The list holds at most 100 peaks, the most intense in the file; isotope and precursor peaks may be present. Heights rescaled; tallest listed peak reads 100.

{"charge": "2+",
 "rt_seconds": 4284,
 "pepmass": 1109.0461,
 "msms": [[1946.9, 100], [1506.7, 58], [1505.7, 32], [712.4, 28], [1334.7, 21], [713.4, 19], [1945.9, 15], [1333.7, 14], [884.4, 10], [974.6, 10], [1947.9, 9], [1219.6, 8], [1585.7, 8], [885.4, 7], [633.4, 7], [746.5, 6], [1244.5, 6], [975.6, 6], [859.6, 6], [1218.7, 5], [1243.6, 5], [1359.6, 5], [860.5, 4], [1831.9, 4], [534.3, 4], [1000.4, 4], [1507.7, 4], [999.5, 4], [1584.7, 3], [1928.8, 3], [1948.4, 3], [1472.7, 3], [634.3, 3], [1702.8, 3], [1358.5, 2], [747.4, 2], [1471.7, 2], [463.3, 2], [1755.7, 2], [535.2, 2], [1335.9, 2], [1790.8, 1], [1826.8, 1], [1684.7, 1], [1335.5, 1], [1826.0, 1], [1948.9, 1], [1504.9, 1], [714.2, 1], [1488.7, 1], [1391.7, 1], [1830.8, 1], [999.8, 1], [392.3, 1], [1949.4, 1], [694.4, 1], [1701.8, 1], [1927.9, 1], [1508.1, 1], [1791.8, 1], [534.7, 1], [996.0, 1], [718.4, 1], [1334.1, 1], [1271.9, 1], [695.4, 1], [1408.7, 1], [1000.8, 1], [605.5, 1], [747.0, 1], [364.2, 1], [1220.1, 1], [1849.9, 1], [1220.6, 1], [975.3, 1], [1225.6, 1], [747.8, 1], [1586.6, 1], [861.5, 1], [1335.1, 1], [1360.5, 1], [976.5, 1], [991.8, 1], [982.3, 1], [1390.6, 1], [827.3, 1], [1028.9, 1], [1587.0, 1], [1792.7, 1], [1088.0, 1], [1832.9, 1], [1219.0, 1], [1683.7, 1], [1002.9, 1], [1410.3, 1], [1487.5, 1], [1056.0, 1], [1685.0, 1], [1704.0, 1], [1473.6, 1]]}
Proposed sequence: [TMTpro]-SAAVLLDEDDGDPVEDPR
Probability correct: 0.99
Modifications: a TMTpro tag on the N-terminus | Intensity explained: 35% | Protein match: Monooxygenase (KY5_6676, A0A291QJQ1) | Taxon: Streptomyces formicae | Observed mass: 2216.078 Da
Fragment assignments: 712.4 is y6, 884.4 is y8, 999.5 is y9, 1243.6 is y11, 1358.5 is y12, 1471.7 is y13, 534.3 is b3, 633.4 is b4, 746.5 is b5, 859.6 is b6, 974.6 is b7, 1218.7 is b9, 1333.7 is b10, 1505.7 is b12, 1945.9 is b16, 1585.7 is b13-17, 634.3 is b4 iso1, 885.4 is y8 iso1, 1586.6 is b13-17 iso1

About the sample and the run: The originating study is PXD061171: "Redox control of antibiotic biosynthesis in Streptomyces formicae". Source species: Streptomyces formicae. The sample: material: whole-cell biomass; medium: SFM agar; time: 5 days growth. Proteins were cut into peptides with trypsin. Which instrument and fragmentation? Orbitrap Eclipse and CID. MS2 resolution: low (0.5 m/z tolerance).